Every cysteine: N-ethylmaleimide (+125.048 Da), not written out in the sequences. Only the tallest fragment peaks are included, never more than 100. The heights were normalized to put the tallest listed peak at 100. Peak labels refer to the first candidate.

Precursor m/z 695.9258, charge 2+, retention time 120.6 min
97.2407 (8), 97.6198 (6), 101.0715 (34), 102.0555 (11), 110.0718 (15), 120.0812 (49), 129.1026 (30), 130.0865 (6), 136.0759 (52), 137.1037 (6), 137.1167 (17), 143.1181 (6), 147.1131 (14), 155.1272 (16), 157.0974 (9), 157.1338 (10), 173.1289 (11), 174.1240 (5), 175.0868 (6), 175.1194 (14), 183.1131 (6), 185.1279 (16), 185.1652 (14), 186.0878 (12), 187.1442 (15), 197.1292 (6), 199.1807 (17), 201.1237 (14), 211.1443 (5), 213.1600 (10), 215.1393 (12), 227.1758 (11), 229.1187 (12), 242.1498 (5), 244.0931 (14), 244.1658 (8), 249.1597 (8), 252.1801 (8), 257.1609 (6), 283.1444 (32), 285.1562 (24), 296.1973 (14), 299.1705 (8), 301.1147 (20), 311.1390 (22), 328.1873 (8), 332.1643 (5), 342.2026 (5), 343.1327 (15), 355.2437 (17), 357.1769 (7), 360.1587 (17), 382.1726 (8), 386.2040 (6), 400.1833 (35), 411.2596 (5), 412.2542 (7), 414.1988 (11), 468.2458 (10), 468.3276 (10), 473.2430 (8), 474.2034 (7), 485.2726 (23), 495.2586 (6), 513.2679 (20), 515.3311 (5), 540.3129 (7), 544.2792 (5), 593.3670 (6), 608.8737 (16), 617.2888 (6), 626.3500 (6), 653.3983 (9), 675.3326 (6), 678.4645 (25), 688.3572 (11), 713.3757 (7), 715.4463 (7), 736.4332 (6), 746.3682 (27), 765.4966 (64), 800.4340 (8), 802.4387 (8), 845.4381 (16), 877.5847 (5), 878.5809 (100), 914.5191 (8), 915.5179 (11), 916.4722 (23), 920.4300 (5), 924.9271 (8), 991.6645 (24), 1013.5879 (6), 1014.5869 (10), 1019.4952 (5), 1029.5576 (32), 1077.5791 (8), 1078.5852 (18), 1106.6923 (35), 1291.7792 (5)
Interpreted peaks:
immonium Q 101.0715
a2+ 129.1026
y1-H2O+ 137.1167
y1+ 155.1272
b2+ 157.0974
a3+ 257.1609
b3+ 285.1562
internal GQD 301.1147
internal DII 342.2026
y3+ 355.2437
internal QDI 357.1769
b4-H2O+ 382.1726
b4+ 400.1833
internal IISP 411.2596
internal GQDI 414.1988
y4+ 468.3276
a5+ 485.2726
b5-H2O+ 495.2586
b5+ 513.2679
y11-H2O++ 608.8737
b6+ 626.3500
y6+ 678.4645
y7+ 765.4966
y8+ 878.5809
y9+ 991.6645
y10+ 1106.6923
y12+ 1291.7792
Proposed sequence: VGQDIISPIISIK(+8), probability 99%
PTMs: a heavy SILAC label on K13; Molecular formula: C57[13C]6H111N13[15N]2O19; Share of listed intensity explained: 41%; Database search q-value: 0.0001; Taxon: Drosophila melanogaster; Stretches of unproven order: P8-I9, S11-I12

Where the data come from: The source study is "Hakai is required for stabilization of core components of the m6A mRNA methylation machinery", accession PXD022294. Organism: Drosophila melanogaster. Conditions of this sample: strain: S2R+; material: cells; silac mix: Hakai knockdown (heavy) vs lacZ control knockdown (light), forward. Proteins were digested with trypsin. Spectra from Q Exactive Plus, fragmentation method HCD.